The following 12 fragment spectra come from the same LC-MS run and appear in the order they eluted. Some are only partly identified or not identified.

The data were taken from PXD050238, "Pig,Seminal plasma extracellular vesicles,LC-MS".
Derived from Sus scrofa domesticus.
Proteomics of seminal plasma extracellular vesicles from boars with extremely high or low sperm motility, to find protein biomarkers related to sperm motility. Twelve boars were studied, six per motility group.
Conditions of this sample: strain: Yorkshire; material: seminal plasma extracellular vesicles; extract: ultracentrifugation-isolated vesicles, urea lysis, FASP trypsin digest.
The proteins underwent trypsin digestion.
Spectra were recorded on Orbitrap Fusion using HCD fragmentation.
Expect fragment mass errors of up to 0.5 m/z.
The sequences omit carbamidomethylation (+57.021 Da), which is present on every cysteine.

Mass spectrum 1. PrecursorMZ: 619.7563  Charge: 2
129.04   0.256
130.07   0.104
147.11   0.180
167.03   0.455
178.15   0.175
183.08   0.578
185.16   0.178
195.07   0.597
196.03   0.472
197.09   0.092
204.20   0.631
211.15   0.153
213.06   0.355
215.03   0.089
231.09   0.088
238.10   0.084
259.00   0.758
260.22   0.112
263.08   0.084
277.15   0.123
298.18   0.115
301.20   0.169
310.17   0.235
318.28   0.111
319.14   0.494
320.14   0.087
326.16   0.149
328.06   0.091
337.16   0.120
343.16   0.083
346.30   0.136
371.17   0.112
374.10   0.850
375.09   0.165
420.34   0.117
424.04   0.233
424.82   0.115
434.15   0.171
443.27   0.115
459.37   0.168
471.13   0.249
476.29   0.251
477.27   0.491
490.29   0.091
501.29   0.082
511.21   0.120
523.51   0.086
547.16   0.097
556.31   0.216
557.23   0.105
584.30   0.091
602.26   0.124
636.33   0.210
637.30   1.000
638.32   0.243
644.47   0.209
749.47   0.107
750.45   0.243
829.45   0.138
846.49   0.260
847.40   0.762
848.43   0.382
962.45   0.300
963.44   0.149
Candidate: Q[+0.9840]M[+15.9949]DPICGTN[+0.9840]GK (high)
Annotated peaks: 147.11 y1 | 204.20 y2 | 319.14 y3 | 420.34 y4 | 477.27 y5 | 637.30 y6 | 750.45 y7 | 847.40 y8 | 962.45 y9 | 277.15 b2 | 602.26 b5 | 301.20 y3-H2O | 829.45 y8-H2O | 374.10 b3-H2O | 471.13 b4-H2O | 584.30 b5-H2O | 638.32 y6 M+1 | 848.43 y8 M+1 | 963.44 y9 M+1

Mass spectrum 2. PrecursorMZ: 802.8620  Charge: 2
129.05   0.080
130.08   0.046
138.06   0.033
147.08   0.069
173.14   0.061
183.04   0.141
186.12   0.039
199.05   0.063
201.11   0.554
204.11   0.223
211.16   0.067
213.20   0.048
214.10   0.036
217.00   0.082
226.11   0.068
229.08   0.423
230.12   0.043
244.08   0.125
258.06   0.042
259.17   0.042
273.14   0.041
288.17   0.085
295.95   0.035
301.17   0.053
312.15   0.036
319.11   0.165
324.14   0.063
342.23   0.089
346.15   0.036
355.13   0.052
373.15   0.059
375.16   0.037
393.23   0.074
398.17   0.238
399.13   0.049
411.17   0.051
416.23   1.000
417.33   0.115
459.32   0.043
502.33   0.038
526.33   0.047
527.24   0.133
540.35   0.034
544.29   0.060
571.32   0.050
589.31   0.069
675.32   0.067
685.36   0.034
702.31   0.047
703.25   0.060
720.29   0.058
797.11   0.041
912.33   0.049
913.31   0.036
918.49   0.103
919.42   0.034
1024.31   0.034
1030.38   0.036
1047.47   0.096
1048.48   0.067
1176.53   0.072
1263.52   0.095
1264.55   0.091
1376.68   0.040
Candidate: EVLSEENEMQPN[+0.9840]GK (high)
Annotated peaks: 147.08 y1 | 204.11 y2 | 319.11 y3 | 416.23 y4 | 544.29 y5 | 675.32 y6 | 918.49 y8 | 1047.47 y9 | 1176.53 y10 | 1263.52 y11 | 1376.68 y12 | 229.08 b2 | 342.23 b3 | 129.05 y1-H2O | 186.12 y2-H2O | 301.17 y3-H2O | 398.17 y4-H2O | 526.33 y5-H2O | 527.24 y5-NH3 | 1030.38 y9-NH3 | 211.16 b2-H2O | 324.14 b3-H2O | 411.17 b4-H2O | 540.35 b5-H2O | 912.33 b8-H2O | 201.11 a2 | 417.33 y4 M+1 | 919.42 y8 M+1 | 1048.48 y9 M+1 | 1264.55 y11 M+1

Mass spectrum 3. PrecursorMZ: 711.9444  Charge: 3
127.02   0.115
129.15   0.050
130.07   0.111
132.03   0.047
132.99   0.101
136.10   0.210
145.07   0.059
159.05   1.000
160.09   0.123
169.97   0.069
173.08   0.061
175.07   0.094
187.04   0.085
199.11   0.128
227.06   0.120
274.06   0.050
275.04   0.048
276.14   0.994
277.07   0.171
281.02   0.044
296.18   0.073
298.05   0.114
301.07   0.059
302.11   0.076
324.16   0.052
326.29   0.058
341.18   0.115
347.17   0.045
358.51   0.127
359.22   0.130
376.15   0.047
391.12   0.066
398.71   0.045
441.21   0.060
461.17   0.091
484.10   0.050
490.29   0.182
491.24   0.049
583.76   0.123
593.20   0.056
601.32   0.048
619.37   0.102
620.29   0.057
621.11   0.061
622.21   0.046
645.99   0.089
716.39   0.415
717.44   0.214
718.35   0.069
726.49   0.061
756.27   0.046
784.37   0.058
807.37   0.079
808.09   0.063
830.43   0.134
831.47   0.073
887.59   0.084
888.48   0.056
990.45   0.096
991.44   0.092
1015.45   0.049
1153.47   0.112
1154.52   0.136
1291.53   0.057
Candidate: GDWCYCHYCNPEVDTR via the M+2 peak (high)
Annotated peaks: 175.07 y1 | 276.14 y2 | 391.12 y3 | 490.29 y4 | 619.37 y5 | 716.39 y6 | 830.43 y7 | 990.45 y8 | 1153.47 y9 | 645.99 y10 2+ | 807.37 y12 2+ | 887.59 y13 2+ | 173.08 b2 | 359.22 b3 | 601.32 y5-H2O | 341.18 b3-H2O | 145.07 a2 | 136.10 imm Y | 159.05 imm W | 717.44 y6 M+1 | 831.47 y7 M+1

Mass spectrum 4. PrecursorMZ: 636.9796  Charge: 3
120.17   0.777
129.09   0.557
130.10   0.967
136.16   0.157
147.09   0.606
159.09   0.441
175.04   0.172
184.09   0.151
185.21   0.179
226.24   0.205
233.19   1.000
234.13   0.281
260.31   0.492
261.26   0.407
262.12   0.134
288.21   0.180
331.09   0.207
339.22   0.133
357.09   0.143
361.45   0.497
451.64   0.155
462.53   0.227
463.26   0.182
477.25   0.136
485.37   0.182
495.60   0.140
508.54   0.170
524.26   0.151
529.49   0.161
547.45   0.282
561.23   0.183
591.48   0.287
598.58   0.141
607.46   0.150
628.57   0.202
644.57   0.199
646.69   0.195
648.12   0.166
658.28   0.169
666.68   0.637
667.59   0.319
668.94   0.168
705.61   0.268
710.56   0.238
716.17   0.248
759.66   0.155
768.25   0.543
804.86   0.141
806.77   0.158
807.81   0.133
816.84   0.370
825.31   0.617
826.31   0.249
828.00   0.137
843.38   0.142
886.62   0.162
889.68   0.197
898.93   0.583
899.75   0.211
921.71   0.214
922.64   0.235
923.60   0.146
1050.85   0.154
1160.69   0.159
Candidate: IFN[+0.9840]SDGPQKDCVWTIK (medium); IFNSDGPQ[+0.9840]KDCVWTIK (very low)
Annotated peaks (best match): 147.09 y1 | 260.31 y2 | 361.45 y3 | 547.45 y4 | 646.69 y5 | 806.77 y6 | 921.71 y7 | 666.68 y11 2+ | 463.26 b4 | 129.09 y1-H2O | 529.49 y4-H2O | 628.57 y5-H2O | 561.23 b5-NH3 | 233.19 a2 | 825.31 y14 2+ or b14 2+ | 120.17 imm F | 159.09 imm W

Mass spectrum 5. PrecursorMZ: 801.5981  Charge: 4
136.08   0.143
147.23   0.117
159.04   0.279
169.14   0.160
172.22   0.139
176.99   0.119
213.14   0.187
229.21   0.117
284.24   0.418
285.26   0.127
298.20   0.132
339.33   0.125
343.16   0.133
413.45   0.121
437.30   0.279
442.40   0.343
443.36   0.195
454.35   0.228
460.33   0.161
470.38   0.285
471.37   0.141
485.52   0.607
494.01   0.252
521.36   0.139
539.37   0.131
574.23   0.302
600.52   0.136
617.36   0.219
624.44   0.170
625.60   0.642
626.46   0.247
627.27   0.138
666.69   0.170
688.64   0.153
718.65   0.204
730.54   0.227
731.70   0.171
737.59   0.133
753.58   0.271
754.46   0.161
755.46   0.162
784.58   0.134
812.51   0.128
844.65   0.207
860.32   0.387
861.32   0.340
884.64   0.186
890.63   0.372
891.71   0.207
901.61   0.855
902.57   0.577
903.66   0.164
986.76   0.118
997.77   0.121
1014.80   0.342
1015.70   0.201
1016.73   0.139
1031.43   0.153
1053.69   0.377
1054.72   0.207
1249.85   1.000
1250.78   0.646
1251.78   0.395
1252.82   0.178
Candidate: GFCHDLNGIQGGNNPDAWPVYHEGCMEK via the M+1 peak (fairly high)
Annotated peaks: 147.23 y1 | 624.44 y5 | 753.58 y6 | 890.63 y7 | 1053.69 y8 | 1249.85 y10 | 625.60 y10 2+ | 718.65 y11 2+ | 860.32 y14 2+ | 1031.43 y18 2+ | 617.36 b5 | 730.54 b6 | 844.65 b7 | 901.61 b8 | 1014.80 b9 | 600.52 b11 2+ | 997.77 b9-NH3 | 884.64 b17 2+ or b8-NH3 | 754.46 y6 M+1 | 891.71 y7 M+1 | 902.57 b8 M+1 | 1015.70 b9 M+1 | 1054.72 y8 M+1 | 1250.78 y10 M+1

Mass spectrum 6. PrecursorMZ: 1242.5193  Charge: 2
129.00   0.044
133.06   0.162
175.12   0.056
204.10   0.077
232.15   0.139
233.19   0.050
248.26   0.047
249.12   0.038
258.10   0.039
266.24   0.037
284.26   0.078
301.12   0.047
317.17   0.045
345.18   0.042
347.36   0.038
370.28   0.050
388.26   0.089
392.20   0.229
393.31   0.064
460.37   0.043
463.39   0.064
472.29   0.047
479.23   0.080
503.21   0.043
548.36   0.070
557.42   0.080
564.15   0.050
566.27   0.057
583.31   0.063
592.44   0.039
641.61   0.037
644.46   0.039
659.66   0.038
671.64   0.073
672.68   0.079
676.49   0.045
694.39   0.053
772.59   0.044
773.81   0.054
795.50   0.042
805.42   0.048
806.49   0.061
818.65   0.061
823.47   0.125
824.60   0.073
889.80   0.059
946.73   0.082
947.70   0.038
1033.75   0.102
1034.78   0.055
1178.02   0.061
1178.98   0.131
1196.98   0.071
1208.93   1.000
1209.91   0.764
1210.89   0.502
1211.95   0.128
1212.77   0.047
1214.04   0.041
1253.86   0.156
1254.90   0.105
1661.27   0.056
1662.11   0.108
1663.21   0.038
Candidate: CACSSQEPYFGYSGAFNCLHK via the M+1 peak (high)
Annotated peaks: 284.26 y2 | 557.42 y4 | 671.64 y5 | 818.65 y6 | 889.80 y7 | 946.73 y8 | 1033.75 y9 | 1253.86 y11 | 232.15 b2 | 392.20 b3 | 479.23 b4 | 566.27 b5 | 694.39 b6 | 823.47 b7 | 266.24 y2-H2O | 548.36 b5-H2O | 676.49 b6-H2O | 805.42 b7-H2O | 806.49 b7-NH3 | 133.06 a1 | 795.50 a7 | 393.31 b3 M+1 | 824.60 b7 M+1 | 947.70 y8 M+1 | 1034.78 y9 M+1 | 1254.90 y11 M+1

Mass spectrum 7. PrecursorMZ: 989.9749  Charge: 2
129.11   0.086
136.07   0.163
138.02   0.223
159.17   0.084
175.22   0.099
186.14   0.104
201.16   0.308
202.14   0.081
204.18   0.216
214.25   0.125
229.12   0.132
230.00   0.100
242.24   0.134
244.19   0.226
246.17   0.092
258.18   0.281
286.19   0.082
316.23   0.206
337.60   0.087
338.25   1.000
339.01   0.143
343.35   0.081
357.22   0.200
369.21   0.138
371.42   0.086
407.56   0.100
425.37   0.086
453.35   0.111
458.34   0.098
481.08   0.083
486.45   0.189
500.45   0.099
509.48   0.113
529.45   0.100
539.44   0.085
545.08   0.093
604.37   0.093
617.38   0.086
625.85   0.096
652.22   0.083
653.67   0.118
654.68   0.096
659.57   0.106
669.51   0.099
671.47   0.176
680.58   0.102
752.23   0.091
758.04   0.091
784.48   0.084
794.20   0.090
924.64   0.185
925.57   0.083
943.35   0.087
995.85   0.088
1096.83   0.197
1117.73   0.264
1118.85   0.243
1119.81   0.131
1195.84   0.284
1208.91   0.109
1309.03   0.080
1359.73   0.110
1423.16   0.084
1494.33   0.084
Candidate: DIQEAGGIVTAEDLNN[+0.9840]YR (high)
Annotated peaks: 175.22 y1 | 338.25 y2 | 453.35 y3 | 680.58 y5 | 924.64 y7 | 1096.83 y9 | 1195.84 y10 | 1309.03 y11 | 229.12 b2 | 357.22 b3 | 486.45 b4 | 671.47 b7 | 784.48 b8 | 539.44 b5-H2O | 201.16 a2 | 458.34 a4 | 529.45 a5 | 136.07 imm Y | 925.57 y7 M+1

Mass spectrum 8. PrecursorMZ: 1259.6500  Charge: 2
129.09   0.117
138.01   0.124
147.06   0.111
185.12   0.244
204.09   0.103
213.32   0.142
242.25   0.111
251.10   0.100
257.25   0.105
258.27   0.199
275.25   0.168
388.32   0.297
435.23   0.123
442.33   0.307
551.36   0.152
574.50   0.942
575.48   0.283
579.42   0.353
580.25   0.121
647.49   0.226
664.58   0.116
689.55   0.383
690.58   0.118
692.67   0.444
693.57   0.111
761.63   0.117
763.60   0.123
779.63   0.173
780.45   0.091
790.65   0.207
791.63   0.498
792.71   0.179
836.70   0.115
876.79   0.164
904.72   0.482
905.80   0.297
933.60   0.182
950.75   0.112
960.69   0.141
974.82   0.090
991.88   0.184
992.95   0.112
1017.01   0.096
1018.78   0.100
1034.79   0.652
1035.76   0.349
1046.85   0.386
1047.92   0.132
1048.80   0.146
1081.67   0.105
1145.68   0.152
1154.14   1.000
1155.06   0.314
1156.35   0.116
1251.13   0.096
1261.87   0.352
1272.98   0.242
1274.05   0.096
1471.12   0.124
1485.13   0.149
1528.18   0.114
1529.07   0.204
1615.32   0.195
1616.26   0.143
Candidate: VIPSQEHLSGPLPEPFTN[+0.9840]GEIQK (fairly high)
Annotated peaks: 275.25 y2 | 388.32 y3 | 574.50 y5 | 689.55 y6 | 790.65 y7 | 1034.79 y9 | 213.32 b2 | 791.63 b7 | 904.72 b8 | 1048.80 b10 | 258.27 y2-NH3 | 974.82 b9-NH3 | 763.60 a7 | 876.79 a8 | 1145.68 b11 or y10-H2O | 1251.13 precursor-H2O 2+ | 575.48 y5 M+1 | 690.58 y6 M+1 | 792.71 b7 M+1 | 905.80 b8 M+1 | 1035.76 y9 M+1

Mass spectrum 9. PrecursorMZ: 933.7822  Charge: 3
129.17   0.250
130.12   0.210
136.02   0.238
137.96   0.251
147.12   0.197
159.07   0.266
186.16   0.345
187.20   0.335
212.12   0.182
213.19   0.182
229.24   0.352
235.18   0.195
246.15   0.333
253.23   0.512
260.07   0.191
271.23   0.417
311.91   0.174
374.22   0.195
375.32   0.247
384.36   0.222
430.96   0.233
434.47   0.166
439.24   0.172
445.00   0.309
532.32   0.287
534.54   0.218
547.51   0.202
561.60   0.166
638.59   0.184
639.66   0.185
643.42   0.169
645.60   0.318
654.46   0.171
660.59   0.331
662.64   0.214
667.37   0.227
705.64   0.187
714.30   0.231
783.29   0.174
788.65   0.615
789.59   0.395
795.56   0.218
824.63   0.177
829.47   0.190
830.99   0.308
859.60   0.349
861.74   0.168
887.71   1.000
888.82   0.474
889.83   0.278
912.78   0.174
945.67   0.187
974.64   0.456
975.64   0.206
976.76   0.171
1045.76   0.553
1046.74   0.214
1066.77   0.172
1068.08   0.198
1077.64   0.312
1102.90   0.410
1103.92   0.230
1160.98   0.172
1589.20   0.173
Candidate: RNPYEQVSAGN[+0.9840]GGGSLSYSNLAATSANL (low); RNPYEQVSAGNGGGSLSYSN[+0.9840]LAATSANL (very low)
Annotated peaks (best match): 246.15 y2 | 271.23 b2 | 660.59 b5 | 788.65 b6 | 887.71 b7 | 974.64 b8 | 1045.76 b9 | 1102.90 b10 | 1589.20 b16 | 643.42 b5-NH3 | 789.59 b6 M+1 | 888.82 b7 M+1 | 975.64 b8 M+1 | 1046.74 b9 M+1 | 1103.92 b10 M+1

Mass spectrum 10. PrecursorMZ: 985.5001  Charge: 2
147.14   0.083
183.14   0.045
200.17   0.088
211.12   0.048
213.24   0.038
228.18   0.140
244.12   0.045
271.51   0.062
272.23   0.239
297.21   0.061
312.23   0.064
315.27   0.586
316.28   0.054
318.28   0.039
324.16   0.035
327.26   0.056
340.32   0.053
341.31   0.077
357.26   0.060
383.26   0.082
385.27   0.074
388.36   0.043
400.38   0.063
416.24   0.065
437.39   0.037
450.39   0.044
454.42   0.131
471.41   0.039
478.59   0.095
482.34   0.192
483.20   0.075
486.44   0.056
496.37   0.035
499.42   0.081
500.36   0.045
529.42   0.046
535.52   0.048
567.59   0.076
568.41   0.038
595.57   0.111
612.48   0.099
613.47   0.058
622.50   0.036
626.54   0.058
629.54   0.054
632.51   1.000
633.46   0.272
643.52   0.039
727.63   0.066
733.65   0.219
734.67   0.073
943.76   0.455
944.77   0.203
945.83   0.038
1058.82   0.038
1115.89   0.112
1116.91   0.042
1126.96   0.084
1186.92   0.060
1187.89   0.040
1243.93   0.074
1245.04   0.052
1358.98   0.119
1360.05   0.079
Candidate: GN[+0.9840]VLNLN[+0.9840]GAGDPLTPGYPAK (fairly high); GN[+0.9840]VLN[+0.9840]LNGAGDPLTPGYPAK (very low)
Annotated peaks (best match): 147.14 y1 | 315.27 y3 | 478.59 y4 | 535.52 y5 | 632.51 y6 | 733.65 y7 | 943.76 y9 | 1058.82 y10 | 1115.89 y11 | 1186.92 y12 | 1243.93 y13 | 622.50 y13 2+ | 1358.98 y14 | 272.23 b3 | 385.27 b4 | 499.42 b5 | 612.48 b6 | 727.63 b7 | 200.17 y2-H2O | 482.34 b5-NH3 | 595.57 b6-NH3 | 357.26 a4 | 471.41 a5 | 483.20 b5-NH3 M+1 | 633.46 y6 M+1 | 734.67 y7 M+1 | 944.77 y9 M+1 | 1116.91 y11 M+1 | 1187.89 y12 M+1 | 1245.04 y13 M+1 | 1360.05 y14 M+1

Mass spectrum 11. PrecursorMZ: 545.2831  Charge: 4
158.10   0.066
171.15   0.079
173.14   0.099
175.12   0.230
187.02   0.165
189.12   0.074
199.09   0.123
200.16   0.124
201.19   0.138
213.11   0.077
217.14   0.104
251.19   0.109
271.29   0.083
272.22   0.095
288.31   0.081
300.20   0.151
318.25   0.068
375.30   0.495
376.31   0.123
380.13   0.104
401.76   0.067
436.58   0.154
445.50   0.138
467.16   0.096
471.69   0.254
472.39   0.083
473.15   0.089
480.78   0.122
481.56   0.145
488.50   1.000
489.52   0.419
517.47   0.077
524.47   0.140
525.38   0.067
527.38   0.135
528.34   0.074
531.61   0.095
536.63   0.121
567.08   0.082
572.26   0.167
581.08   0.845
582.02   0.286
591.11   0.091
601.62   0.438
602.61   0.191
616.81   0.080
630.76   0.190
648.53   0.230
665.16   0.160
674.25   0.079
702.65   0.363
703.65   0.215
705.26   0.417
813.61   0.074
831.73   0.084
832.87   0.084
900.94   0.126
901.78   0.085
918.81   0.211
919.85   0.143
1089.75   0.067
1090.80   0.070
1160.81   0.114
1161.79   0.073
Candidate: IHEHMGPSAEAVSETLLSLR via the M+1 peak (high)
Annotated peaks: 175.12 y1 | 288.31 y2 | 375.30 y3 | 488.50 y4 | 601.62 y5 | 702.65 y6 | 831.73 y7 | 918.81 y8 | 251.19 b2 | 517.47 b4 | 648.53 b5 | 705.26 b6 | 401.76 b7 2+ | 445.50 b8 2+ | 1089.75 b10 | 1160.81 b11 | 581.08 b11 2+ | 630.76 b12 2+ | 674.25 b13 2+ | 271.29 y2-NH3 | 813.61 y7-H2O | 665.16 b13-H2O 2+ | 376.31 y3 M+1 | 489.52 y4 M+1 | 602.61 y5 M+1 | 703.65 y6 M+1 | 919.85 y8 M+1 | 1161.79 b11 M+1

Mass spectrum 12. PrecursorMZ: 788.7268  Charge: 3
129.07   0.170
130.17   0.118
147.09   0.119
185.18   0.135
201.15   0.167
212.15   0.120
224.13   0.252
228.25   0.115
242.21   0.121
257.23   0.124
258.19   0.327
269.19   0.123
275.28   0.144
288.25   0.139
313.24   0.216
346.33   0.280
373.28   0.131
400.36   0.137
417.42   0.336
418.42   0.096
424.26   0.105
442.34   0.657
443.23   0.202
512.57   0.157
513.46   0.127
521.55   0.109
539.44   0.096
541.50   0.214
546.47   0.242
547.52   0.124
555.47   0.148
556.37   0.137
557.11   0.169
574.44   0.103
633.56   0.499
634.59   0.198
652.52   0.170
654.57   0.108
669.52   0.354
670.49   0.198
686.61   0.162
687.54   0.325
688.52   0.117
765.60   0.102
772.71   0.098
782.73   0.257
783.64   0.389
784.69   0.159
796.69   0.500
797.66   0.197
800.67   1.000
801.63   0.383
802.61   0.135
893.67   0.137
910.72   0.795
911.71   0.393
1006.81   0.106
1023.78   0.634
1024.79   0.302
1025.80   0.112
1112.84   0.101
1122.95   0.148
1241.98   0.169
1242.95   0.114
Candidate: NPGMSSLLPSGAEVLNYSEAAQK via the M+1 peak (high)
Annotated peaks: 275.28 y2 | 346.33 y3 | 417.42 y4 | 546.47 y5 | 633.56 y6 | 796.69 y7 | 910.72 y8 | 1023.78 y9 | 1122.95 y10 | 400.36 b4 | 574.44 b6 | 687.54 b7 | 800.67 b8 | 521.55 b11 2+ | 1112.84 b12 | 557.11 b12 2+ | 669.52 b7-H2O | 512.57 b11-H2O 2+ or y9 2+ | 418.42 y4 M+1 | 634.59 y6 M+1 | 688.52 b7 M+1 | 797.66 y7 M+1 | 801.63 b8 M+1 | 911.71 y8 M+1 | 1024.79 y9 M+1